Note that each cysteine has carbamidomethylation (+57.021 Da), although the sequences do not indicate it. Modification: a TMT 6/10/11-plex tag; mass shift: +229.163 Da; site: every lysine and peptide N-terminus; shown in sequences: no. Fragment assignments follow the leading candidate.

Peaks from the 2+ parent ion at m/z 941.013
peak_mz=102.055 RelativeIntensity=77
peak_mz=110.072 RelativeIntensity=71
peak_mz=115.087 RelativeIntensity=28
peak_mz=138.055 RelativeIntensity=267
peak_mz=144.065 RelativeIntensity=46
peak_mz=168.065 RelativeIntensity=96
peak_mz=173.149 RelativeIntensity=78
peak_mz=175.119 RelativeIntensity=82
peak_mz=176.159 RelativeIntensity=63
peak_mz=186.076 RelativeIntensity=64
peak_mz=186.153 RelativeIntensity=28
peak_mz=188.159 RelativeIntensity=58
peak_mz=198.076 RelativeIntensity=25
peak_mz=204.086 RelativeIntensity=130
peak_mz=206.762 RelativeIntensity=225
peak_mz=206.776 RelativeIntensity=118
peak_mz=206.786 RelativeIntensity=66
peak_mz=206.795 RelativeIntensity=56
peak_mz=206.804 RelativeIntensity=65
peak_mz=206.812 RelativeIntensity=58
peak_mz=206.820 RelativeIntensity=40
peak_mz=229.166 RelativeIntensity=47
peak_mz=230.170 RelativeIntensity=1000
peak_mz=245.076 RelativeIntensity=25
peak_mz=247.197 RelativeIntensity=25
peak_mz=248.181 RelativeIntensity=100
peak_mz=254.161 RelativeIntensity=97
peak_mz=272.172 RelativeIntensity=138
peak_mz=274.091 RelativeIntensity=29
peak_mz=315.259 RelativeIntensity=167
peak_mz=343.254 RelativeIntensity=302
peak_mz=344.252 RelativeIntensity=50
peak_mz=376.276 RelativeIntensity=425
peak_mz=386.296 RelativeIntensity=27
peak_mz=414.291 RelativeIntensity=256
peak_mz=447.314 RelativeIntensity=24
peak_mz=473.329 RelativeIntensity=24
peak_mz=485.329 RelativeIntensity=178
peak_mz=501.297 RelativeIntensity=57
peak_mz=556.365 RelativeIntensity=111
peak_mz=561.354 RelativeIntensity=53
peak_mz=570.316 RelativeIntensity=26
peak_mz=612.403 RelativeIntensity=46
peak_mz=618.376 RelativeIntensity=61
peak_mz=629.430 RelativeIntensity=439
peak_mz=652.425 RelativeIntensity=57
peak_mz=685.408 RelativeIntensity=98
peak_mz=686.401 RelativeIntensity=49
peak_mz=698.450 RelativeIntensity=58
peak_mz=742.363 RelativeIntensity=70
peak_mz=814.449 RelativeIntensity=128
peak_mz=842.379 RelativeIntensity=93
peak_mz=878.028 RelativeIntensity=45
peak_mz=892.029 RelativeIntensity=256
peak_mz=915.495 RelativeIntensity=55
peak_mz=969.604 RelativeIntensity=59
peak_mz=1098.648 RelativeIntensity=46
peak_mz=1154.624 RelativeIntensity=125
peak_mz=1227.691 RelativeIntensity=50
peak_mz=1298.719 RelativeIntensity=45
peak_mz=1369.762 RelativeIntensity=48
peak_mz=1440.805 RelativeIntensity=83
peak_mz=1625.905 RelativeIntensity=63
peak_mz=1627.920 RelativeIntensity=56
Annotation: y1 376.276, y3 629.430, b1 343.254, b2 414.291, b3 485.329, b4 556.365, b5 685.408, b6 814.449, b7 915.495, y3-17 612.403, y4-98 698.450, y7-98 969.604, y8-98 1098.648, y9-98 1227.691, y10-98 1298.719, y11-98 1369.762, y12-98 1440.805, b10-98 1154.624, a1 315.259, a2 386.296, prec-98^2+ 892.029, int. PR 254.161, imm(E) 102.055, intact tag 230.170, b1 iso1 344.252, b5 iso1 686.401
Peptide: LAAAEETAVS[Phospho]PRK
Confidence in the match: very strong, 99%
Modified residues: phosphorylation on S10
Molecular formula: C73[13C]8H140N19[15N]2O27P
Matched intensity: 62%
Cleavages seen: 9 of 12
Protein: Protein PAXX (PAXX, Q9BUH6)
Location: 139-151
Order not shown by the fragments: A8-S10, P11-R12

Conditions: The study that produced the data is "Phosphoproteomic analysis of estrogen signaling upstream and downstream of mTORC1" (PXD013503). The sample comes from Homo sapiens. The study examines how estrogen signaling in breast cancer cells acts upstream and downstream of mTORC1 by comparing phosphoproteomes of cells treated with estrogen alone or with estrogen plus the mTOR inhibitor rapamycin. The samples were TMT-labelled and pooled, and each run holds all conditions mixed. Recorded for this sample: strain: MCF-7; material: cells; mixed conditions: estrogen; estrogen plus rapamycin. Which instrument? Q Exactive.